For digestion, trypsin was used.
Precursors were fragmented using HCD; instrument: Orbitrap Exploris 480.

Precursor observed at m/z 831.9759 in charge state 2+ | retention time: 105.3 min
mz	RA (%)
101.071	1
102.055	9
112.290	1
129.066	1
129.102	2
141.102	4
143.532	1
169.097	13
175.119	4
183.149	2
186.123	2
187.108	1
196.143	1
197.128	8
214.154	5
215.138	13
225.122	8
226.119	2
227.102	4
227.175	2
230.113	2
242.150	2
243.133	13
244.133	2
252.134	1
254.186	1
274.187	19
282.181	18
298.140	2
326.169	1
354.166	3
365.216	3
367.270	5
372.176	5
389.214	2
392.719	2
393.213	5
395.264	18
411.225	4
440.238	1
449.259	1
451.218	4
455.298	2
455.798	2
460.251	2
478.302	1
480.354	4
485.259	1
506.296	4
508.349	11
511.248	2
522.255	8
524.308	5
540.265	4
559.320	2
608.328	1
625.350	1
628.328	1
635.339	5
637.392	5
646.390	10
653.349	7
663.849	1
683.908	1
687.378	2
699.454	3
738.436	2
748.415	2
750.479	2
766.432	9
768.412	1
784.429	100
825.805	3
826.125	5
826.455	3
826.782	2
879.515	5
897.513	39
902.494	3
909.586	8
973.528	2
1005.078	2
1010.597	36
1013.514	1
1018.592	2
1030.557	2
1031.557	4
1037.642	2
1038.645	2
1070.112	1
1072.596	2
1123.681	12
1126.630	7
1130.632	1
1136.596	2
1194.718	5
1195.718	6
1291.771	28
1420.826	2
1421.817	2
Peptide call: ELEPALLLPQVADVR
Chance of being right: 0.99
Next best: nothing close
Elemental formula: C75H127N19O23
Precursor error: +1.2 ppm
Intensity explained: 76%
Neutral mass: 1661.937 Da
Ion assignments: {"y7+": 784.43, "y8+": 897.51, "y9+": 1010.60, "y12+": 1291.77, "y2+": 274.19, "int. PALL": 395.26, "int. PAL": 282.18, "a2+": 215.14, "b2+": 243.13, "int. PA": 169.10, "y10+": 1123.68, "int. PALLL": 508.35, "y12++": 646.39, "a1+": 102.06, "b7+": 766.43, "b2-H2O+": 225.12, "b5-H2O+": 522.26, "b6+": 653.35, "y11+ 13C": 1195.72, "b6-H2O+": 635.34, "b3+": 372.18, "b8+": 879.52, "y11+": 1194.72, "b4-H2O+": 451.22, "int. PA-CO": 141.10, "int. LEPA": 411.23, "y1+": 175.12, "b5+": 540.27, "int. EP": 227.10, "b3-H2O+": 354.17, "y4+": 460.25, "b7-H2O+": 748.42, "int. LL": 227.18, "int. EPA": 298.14, "y6+": 687.38, "int. PQ": 226.12, "y7++": 392.72, "a7+": 738.44, "y3+": 389.21, "y5+": 559.32, "int. PQVAD": 511.25, "a6+": 625.35, "immonium Q": 101.07, "y8++": 449.26}